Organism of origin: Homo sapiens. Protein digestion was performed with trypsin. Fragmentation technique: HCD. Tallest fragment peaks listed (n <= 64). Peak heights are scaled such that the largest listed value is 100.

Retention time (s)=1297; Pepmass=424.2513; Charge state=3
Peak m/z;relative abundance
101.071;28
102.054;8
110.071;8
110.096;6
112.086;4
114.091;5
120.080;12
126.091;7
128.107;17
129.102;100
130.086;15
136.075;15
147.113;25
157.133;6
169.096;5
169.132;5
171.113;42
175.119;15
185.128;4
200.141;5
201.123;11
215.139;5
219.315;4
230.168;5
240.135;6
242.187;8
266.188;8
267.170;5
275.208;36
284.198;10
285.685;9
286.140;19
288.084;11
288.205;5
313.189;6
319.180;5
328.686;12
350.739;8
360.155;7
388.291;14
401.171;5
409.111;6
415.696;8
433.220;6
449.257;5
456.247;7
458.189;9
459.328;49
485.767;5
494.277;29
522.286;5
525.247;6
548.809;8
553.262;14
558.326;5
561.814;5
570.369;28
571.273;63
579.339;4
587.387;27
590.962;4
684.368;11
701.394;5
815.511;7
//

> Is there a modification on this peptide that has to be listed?
Yes, modified as follows: acetylation on the N-terminus.

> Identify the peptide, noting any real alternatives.
- [+42.0106]-LKGDDLQAIKK [0.99]

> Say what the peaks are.
101.071 = imm Q, 128.107 = a1+, 129.102 = y1-H2O+, 130.086 = y1-NH3+, 147.113 = y1+, 157.133 = int(AI-CO), 171.113 = b3++, 185.128 = int(AI), 230.168 = y4++, 242.187 = int(IK), 266.188 = b2-H2O+, 267.170 = b2-NH3+, 275.208 = y2+, 284.198 = b2+, 285.685 = y5-NH3++, 286.140 = b5++, 288.084 = int(GDD), 313.189 = int(LQA), 350.739 = y6++, 388.291 = y3+, 433.220 = b8-H2O++, 456.247 = b4+, 459.328 = y4+, 485.767 = y9-NH3++, 494.277 = y9++, 553.262 = b5-H2O+, 558.326 = y10++, 571.273 = b5+, 587.387 = y5+